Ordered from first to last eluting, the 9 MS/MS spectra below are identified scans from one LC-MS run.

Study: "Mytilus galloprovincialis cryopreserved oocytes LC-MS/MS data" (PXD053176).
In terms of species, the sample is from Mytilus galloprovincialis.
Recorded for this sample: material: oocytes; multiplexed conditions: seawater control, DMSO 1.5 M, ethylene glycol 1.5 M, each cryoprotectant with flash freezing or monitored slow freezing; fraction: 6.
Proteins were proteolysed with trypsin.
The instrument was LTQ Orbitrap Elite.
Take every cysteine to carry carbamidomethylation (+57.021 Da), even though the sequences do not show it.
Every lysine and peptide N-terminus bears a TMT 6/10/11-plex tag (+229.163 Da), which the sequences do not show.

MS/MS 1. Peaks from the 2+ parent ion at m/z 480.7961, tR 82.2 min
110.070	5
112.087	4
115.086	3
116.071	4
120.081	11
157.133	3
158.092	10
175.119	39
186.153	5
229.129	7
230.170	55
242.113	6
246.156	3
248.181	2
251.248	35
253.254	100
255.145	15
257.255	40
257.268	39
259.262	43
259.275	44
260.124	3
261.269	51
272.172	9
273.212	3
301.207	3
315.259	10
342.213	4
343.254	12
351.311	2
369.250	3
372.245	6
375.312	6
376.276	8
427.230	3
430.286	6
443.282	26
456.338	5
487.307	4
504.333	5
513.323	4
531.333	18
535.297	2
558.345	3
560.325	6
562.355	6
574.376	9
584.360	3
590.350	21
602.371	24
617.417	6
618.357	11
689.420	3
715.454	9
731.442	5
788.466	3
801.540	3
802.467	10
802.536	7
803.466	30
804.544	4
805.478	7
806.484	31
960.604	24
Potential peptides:
#1 AAAFVPR (0.99)
Identified fragments:
112.087: immonium R-NH3
120.081: immonium F
158.092: y1-NH3
175.119: y1
230.170: tag ion
255.145: y2-NH3
272.172: y2
273.212: a1
301.207: b1
372.245: b2
443.282: b3
562.355: a4
590.350: b4
689.420: b5

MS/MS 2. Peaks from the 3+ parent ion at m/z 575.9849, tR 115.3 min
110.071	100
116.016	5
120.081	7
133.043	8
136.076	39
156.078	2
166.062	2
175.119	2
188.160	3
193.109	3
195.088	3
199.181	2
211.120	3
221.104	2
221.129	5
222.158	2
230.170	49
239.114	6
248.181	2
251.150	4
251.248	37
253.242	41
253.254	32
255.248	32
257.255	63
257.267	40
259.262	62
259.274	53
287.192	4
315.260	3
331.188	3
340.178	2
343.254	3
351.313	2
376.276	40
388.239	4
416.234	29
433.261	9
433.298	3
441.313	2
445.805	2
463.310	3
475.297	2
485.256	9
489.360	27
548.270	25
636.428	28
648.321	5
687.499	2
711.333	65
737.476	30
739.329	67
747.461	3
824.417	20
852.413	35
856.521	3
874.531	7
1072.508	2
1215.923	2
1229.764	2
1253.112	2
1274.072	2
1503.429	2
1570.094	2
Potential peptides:
#1 GECYLHTFLK (0.99)
Identified fragments:
110.071: immonium H
120.081: immonium F
133.043: immonium C(cam)
136.076: immonium Y
211.120: int. HT-CO
221.104: int. HT-H2O
230.170: tag ion
239.114: int. HT
251.150: int. LH
287.192: b1
376.276: y1
388.239: a2
416.234: b2
489.360: y2
548.270: a3
636.428: y3
711.333: a4
737.476: y4
739.329: b4
824.417: a5
852.413: b5
856.521: y5-H2O
874.531: y5
1072.508: b7-H2O

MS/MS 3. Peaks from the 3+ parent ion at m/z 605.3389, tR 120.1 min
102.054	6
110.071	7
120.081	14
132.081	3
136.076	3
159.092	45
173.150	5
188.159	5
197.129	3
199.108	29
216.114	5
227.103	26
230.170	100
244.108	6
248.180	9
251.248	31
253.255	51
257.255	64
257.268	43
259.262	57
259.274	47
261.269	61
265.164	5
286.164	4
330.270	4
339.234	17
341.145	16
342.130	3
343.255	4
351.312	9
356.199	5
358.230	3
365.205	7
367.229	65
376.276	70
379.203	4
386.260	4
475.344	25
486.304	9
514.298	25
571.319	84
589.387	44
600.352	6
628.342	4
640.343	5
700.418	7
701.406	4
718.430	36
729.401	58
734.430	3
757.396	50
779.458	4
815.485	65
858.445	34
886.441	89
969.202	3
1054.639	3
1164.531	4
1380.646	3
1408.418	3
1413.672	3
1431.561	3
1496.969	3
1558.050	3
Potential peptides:
#1 HFGWEIPENVK (0.99)
Identified fragments:
102.054: immonium E
110.071: immonium H
120.081: immonium F
159.092: immonium W
199.108: int. PE-CO
216.114: int. GW-CO
227.103: int. PE
230.170: tag ion
244.108: int. GW
286.164: b3²⁺
339.234: a1
341.145: int. PEN
367.229: b1
376.276: y1
379.203: b4²⁺
475.344: y2
486.304: a2
514.298: b2
571.319: b3
589.387: y3
700.418: y4-H2O
701.406: y4-NH3
718.430: y4
729.401: a4
757.396: b4
815.485: y5
858.445: a5
886.441: b5

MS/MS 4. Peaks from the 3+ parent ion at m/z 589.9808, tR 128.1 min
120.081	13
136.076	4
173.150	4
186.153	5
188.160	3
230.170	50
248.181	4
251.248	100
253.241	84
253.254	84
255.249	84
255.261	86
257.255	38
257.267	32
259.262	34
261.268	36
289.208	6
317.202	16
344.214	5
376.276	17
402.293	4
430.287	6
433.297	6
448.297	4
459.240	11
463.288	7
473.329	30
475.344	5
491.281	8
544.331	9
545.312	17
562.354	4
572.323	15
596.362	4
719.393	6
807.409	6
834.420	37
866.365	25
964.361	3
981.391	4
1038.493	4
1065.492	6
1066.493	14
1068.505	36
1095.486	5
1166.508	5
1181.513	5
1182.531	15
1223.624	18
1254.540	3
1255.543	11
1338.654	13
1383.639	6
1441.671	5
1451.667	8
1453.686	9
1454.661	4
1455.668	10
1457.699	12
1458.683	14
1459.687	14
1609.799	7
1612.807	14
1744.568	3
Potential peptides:
#1 DNLFDLM[Oxidation]SNPK (0.90)
Identified fragments:
120.081: immonium F
230.170: tag ion
317.202: a1
376.276: y1
459.240: b2
473.329: y2
544.331: a3
572.323: b3
719.393: b4
834.420: b5

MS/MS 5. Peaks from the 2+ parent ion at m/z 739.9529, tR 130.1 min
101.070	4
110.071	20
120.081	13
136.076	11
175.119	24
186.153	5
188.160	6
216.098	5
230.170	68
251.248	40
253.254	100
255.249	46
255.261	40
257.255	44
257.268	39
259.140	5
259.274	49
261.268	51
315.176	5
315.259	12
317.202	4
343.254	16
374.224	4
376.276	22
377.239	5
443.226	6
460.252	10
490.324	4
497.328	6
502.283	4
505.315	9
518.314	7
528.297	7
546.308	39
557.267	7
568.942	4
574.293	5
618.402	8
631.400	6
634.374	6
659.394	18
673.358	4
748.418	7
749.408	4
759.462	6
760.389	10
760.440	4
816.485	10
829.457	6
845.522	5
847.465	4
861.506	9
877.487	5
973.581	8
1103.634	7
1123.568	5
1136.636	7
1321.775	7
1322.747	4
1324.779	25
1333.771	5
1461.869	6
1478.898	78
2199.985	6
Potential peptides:
#1 LYQNLLEK (0.90)
Identified fragments:
101.070: immonium Q
136.076: immonium Y
230.170: tag ion
315.259: a1
343.254: b1
376.276: y1
505.315: y2
618.402: y3
634.374: b3
748.418: b4
845.522: y5
861.506: b5
973.581: y6
1103.634: b7
1136.636: y7
1478.898: parent

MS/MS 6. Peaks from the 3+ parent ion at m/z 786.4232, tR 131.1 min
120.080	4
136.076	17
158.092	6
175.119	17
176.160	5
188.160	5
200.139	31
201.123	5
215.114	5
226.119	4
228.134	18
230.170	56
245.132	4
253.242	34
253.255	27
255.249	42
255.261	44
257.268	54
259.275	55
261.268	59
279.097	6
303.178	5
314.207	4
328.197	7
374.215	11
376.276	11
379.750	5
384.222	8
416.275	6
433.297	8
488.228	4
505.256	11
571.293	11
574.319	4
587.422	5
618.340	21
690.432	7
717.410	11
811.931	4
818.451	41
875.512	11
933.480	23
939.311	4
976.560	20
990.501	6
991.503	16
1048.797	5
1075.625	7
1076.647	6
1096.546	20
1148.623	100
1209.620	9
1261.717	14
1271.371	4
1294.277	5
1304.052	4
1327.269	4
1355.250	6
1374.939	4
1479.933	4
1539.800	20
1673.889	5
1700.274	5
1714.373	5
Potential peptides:
#1 KGNTSSDIYDTVLMAAGR (0.99)
Identified fragments:
136.076: immonium Y
158.092: y1-NH3
175.119: y1
215.114: y2-NH3
230.170: tag ion
303.178: y3
314.207: int. TVL
374.215: y4
379.750: b3²⁺
488.228: y5-NH3
505.256: y5
587.422: b1
618.340: y6
717.410: y7
811.931: b11-H2O²⁺
818.451: y8
933.480: y9
1096.546: y10
1148.623: b7
1209.620: y11
1261.717: b8
1539.800: b10

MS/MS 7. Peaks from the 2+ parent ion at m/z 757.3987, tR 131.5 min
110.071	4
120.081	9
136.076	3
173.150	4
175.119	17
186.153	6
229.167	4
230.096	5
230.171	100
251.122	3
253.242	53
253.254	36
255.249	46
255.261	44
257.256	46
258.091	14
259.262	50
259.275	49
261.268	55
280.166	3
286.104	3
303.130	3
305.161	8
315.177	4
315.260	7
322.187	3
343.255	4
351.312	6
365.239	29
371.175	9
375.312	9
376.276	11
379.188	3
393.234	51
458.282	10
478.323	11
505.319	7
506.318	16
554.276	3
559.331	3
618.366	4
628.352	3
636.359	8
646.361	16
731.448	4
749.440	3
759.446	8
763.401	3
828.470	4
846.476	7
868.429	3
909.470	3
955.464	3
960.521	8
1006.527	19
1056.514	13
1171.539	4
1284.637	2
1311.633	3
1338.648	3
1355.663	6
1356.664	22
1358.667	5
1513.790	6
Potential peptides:
#1 LDTSLSNTMFR (0.90)
Identified fragments:
120.081: immonium F
175.119: y1
230.171: tag ion
305.161: y2-NH3
315.260: a1
322.187: y2
343.255: b1
458.282: b2
554.276: y4
559.331: b3
618.366: a4
628.352: b4-H2O
646.361: b4
731.448: a5
759.446: b5
828.470: b6-H2O
846.476: b6
868.429: y7
955.464: y8
960.521: b7
1056.514: y9
1171.539: y10
1513.790: parent

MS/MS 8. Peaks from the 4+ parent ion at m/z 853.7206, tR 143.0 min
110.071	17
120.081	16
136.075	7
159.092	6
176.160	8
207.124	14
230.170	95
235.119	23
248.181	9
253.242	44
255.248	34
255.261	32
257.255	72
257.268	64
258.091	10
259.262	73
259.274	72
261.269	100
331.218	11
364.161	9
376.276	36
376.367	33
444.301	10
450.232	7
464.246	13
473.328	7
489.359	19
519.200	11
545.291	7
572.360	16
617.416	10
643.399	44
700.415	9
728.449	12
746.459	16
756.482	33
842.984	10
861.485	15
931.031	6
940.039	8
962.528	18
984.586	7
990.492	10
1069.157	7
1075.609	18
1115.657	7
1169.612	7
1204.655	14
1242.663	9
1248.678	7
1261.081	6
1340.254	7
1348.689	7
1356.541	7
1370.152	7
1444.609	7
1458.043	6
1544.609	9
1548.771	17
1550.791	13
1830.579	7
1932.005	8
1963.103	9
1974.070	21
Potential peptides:
#1 TLQAIIDNKPCFNPHELTDEQIK (0.99)
Identified fragments:
110.071: immonium H
120.081: immonium F
230.170: tag ion
331.218: b1
364.161: int. PHE
376.276: y1
444.301: b2
489.359: y2
519.200: int. PCFN
572.360: b3
617.416: y3
643.399: b4
700.415: int. IDNK
728.449: b9²⁺
746.459: y4
756.482: b5
861.485: y5
962.528: y6
984.586: b7
1075.609: y7
1204.655: y8
1974.070: b13

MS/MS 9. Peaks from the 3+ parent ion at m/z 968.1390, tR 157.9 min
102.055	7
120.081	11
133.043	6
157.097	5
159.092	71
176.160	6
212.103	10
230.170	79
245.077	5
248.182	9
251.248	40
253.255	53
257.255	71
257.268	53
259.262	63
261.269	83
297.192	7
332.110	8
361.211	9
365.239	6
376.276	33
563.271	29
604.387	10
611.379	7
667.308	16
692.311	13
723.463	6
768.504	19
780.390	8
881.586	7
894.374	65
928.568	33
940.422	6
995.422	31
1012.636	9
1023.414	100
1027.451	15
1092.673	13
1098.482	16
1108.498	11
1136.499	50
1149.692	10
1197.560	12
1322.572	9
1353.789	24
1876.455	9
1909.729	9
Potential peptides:
#1 YCNLCSAVCDTICQPGGILDK (0.90)
Identified fragments:
133.043: immonium C(cam)
230.170: tag ion
365.239: a1
376.276: y1
604.387: y3
667.308: b3
780.390: b4
928.568: y7
940.422: b5
1027.451: b6
1098.482: b7
1197.560: b8